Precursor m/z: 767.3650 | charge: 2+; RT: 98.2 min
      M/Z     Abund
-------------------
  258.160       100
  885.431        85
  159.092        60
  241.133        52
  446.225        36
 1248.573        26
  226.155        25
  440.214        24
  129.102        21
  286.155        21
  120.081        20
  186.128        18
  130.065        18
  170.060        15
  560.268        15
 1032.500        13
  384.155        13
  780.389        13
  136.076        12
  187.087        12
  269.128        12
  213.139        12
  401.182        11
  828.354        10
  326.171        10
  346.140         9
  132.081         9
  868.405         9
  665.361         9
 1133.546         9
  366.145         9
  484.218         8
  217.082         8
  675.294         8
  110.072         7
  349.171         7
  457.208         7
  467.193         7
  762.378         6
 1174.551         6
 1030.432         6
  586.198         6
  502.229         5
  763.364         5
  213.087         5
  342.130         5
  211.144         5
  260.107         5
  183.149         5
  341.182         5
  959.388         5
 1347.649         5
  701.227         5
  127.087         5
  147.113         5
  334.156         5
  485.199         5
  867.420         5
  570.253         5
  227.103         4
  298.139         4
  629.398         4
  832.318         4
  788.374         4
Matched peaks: {"y3": 349.171, "y4": 446.225, "y5": 560.268, "y6": 675.294, "y7": 788.374, "y8": 885.431, "y9": 1032.500, "y10": 1133.546, "y11": 1248.573, "y12": 1347.649, "b2": 286.155, "b3": 401.182, "b4": 502.229, "y8-18": 867.420, "y8-17": 868.405, "b4-18": 484.218, "a2": 258.160, "int. PL-28": 183.149, "int. PL": 211.144, "int. DT": 217.082, "int. PK": 226.155, "int. PLD": 326.171, "int. PKD": 341.182, "int. PLDN": 440.214, "int. PLDNPK": 665.361, "immonium F": 120.081, "immonium W": 159.092}
Proposed peptides:
1. WVDTFPLDNPKDS 0.99
Mods: none
Error: +0.5 ppm
Explained intensity: 60%
Order not fixed by the main ion series: K11-S13

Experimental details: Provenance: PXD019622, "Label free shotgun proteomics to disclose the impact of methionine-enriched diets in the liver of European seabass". The sample under study is from Dicentrarchus labrax. Sample conditions: material: liver; time: 85 days of feeding. The peptides result from digestion with trypsin. Mass spectrometer: Q Exactive.